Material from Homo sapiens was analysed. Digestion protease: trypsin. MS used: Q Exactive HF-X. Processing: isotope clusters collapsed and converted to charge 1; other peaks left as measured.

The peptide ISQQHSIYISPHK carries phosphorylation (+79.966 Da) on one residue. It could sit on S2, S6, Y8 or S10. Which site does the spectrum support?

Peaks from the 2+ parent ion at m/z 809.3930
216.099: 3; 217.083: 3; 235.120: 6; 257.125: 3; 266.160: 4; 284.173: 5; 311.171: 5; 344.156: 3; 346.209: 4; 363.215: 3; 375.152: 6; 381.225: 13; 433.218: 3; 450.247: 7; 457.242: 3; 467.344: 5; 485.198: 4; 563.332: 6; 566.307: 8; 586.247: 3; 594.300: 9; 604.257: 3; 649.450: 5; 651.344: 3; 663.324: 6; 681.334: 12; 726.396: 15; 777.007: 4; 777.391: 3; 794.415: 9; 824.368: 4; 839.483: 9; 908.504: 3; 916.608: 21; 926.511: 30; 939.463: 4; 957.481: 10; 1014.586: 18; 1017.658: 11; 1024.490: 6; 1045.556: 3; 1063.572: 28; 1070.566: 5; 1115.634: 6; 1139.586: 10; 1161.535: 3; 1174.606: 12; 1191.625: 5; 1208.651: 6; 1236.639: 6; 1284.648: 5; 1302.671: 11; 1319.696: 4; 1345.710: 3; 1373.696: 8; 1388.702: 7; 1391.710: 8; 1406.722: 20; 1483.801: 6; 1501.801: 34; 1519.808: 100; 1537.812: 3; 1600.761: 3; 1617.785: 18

The modification lies on S10, hence ISQQHSIYIS[+79.9663]PHK. Evidence: b8 at 957.481 and b9 at 1070.566. Fits S10. Does not fit Y8. The observation of b6 at 681.334, b7 at 794.415 and b8 at 957.481 is consistent with S10 and inconsistent with S6. b6 at 681.334, b7 at 794.415 and b8 at 957.481: consistent with S10, not with S2.

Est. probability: 0.99
Fragment annotation:
926.511,y8-H3PO4
1063.572,y9-H3PO4
1406.722,y12-H3PO4
1617.785,precursor
726.396,y6-H3PO4
381.225,y3
681.334,b6
1139.586,b10-H3PO4
957.481,b8
794.415,b7
839.483,y7-H3PO4
594.300,b5
566.307,a5
1373.696,b12-H3PO4
450.247,y4-H3PO4
1024.490,y8
563.332,y5-H3PO4
663.324,b6-H2O
235.120,int. PH
1236.639,b11-H3PO4
284.173,y2
1191.625,y10-H3PO4
311.171,b3-H2O
1070.566,b9
1319.696,y11-H3PO4
824.368,y6
939.463,b8-H2O
266.160,y2-H2O
777.391,b7-NH3
257.125,int. QQ
363.215,y3-H2O
1161.535,y9
457.242,b4
216.099,int. SQ
344.156,int. SQQ